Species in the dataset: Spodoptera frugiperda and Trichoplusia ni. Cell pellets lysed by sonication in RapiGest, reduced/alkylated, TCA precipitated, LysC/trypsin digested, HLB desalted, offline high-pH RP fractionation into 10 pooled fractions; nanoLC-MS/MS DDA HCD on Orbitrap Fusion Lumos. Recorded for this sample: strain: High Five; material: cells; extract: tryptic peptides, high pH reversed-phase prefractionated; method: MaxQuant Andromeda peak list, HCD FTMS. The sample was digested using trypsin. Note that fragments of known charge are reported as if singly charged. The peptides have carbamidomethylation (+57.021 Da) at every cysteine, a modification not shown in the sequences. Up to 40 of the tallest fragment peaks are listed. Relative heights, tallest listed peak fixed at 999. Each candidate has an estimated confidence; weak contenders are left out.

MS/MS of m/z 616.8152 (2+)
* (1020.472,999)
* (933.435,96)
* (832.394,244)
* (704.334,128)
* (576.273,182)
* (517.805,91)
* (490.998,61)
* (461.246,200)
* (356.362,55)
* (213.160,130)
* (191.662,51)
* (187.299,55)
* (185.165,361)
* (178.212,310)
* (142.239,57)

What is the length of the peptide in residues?
It has 11 residues.

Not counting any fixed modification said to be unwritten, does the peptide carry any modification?
The answer is no.

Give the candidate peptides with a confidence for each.
VLSTQQDGQTR
Certainty: 0.99
Next best: none

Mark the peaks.
185.165  a2
213.160  b2
461.246  y4
576.273  y5
704.334  y6
832.394  y7
933.435  y8
1020.472  y9

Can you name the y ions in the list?
y4, y5, y6, y7, y8 and y9.

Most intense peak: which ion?
The signal at m/z 1020.472 corresponds to y9, namely the last 9 residues (STQQDGQTR), charge 1+.